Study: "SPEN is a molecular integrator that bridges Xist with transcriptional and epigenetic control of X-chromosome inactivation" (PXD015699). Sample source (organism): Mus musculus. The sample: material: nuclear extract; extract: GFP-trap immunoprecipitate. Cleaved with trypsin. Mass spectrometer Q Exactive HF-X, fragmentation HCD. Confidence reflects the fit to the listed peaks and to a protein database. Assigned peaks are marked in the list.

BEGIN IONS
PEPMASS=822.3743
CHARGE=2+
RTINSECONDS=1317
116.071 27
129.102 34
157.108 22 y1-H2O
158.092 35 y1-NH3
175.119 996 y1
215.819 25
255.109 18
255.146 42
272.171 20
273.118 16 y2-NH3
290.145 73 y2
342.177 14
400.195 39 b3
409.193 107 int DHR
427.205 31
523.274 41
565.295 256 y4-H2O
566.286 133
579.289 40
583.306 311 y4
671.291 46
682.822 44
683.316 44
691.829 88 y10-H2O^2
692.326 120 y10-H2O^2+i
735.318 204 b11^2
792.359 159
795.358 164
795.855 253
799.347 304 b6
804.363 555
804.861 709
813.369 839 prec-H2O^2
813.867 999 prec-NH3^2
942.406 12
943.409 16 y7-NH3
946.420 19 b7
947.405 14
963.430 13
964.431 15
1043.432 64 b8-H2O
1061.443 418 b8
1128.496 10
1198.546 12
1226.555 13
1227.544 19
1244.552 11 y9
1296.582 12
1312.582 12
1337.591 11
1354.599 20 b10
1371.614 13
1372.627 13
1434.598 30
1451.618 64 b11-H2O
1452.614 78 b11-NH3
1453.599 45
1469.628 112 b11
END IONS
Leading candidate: QDRFHDFDHRDR
Match probability: 98%
Not ruled out: none in contention
Elemental formula: C69H98N26O22
Monoisotopic mass: 1642.7349 Da
Explained intensity: 66%
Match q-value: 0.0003
Source protein: Scaffold attachment factor B1 (Safb, D3YXK2)
Organism: Mus musculus
Observed mass: 1642.734 Da
Order taken from the database: Q1-R3, F4-D6, H9-R10